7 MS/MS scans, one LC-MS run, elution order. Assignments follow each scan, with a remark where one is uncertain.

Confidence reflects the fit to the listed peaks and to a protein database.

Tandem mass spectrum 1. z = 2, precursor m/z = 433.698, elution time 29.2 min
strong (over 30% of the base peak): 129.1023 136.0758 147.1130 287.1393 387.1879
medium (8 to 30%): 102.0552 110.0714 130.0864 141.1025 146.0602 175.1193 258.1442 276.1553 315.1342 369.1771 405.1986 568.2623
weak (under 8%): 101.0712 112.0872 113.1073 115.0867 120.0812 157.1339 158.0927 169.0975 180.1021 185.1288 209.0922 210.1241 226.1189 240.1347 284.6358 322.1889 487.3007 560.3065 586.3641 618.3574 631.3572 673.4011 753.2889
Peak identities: no assignments
Peptide: no reliable match

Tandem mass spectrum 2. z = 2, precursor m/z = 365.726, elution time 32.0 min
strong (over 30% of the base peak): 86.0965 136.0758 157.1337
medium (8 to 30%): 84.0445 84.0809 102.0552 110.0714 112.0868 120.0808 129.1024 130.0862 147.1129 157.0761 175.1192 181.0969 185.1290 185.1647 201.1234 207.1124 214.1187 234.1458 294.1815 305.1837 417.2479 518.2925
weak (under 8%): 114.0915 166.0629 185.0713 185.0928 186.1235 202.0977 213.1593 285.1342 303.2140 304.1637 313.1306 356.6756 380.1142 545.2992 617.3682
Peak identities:
84.0809,Imm-K-NH3
86.0965,Imm-L/I
129.1024,y1-H2O
130.0862,y1-NH3
147.1129,y1
185.1647,a2
213.1593,b2
234.1458,y2
305.1837,y3
518.2925,y5
617.3682,y6
Peptide: LVNVASK (fairly confident, 85%)
Bond coverage: 5 of 6
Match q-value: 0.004
Protein: Phosphoribosylformylglycinamidine synthase (A0A8R1WNH8)
Protein positions: 680-686

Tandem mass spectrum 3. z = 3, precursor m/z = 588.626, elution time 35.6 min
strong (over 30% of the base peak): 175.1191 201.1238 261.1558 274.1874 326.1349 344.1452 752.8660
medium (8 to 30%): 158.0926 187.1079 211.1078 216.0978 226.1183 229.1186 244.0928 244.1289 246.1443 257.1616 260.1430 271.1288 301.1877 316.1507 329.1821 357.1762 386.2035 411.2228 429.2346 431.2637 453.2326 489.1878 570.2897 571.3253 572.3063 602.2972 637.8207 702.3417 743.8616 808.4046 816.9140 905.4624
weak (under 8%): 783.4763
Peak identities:
158.0926,y1-NH3
175.1191,y1
244.1289,y4-NH3(2+)
260.1430,b2
357.1762,int ENI
386.2035,y3-NH3
637.8207,y10(2+)
702.3417,y11(2+)
743.8616,y12-H2O(2+)
752.8660,y12(2+)
808.4046,y13-NH3(2+)
816.9140,y13(2+)
Peptide: MKTEENIREETVER (fairly confident, 90%)
Bond coverage: 5 of 13
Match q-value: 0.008
Protein: Enolase-phosphatase E1 (A0A8R2R8M9)
Protein positions: 2024-2037

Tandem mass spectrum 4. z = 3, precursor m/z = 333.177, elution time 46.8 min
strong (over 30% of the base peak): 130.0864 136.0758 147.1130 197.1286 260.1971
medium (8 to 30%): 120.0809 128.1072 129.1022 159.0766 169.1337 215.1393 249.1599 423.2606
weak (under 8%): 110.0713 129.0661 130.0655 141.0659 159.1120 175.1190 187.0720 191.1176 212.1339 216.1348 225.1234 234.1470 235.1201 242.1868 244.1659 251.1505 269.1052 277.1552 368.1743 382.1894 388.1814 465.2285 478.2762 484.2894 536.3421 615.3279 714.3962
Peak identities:
110.0713,Imm-H
129.1022,y1-H2O
130.0864,y1-NH3
147.1130,y1
159.0766,a2
187.0720,b2
216.1348,y2-H2O
234.1470,y2
368.1743,int VMH
382.1894,int MHL
465.2285,int PVMH
484.2894,y4
615.3279,y5
714.3962,y6
Peptide: DAPVMHLSK (fairly confident, 95%)
Bond coverage: 6 of 8
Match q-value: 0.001

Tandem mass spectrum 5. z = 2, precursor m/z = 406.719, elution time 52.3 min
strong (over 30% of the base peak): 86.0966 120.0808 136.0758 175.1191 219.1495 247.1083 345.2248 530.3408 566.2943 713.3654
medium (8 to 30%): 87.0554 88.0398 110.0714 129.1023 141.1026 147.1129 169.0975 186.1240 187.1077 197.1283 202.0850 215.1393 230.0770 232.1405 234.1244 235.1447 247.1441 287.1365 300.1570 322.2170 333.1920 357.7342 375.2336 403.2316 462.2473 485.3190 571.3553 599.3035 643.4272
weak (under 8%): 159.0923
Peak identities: no assignments
Peptide: unknown

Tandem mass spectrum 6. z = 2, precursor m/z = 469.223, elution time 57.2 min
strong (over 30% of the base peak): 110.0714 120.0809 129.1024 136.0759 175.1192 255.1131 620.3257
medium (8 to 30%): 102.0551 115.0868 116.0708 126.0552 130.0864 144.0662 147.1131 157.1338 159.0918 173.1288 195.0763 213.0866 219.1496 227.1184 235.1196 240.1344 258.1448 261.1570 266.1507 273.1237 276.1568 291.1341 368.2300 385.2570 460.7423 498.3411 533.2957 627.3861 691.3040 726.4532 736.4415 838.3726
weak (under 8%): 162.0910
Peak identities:
102.0551,Imm-E
120.0809,Imm-F
129.1024,y1-H2O
130.0864,y1-NH3
147.1131,y1
159.0918,Imm-W
219.1496,a2
261.1570,y2
691.3040,y5
838.3726,y6
Peptide: VFDEWNK (leaning, 80%)

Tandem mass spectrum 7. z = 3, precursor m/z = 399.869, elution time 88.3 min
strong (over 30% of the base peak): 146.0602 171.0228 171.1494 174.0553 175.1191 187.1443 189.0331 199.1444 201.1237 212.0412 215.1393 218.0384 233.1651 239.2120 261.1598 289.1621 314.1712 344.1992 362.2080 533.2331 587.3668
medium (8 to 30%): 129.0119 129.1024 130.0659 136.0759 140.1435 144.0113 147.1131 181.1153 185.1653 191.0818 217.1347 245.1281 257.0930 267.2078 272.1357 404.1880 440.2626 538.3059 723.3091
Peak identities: no assignments
Peptide: no reliable match

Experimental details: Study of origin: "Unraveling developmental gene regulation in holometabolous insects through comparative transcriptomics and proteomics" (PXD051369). The sample was obtained from Bombyx mori. The sample: material: whole animal; time: egg, freshly laid (white); stage: egg. Proteolysis: trypsin. Instrument: Orbitrap Exploris 480 (fragmentation by HCD).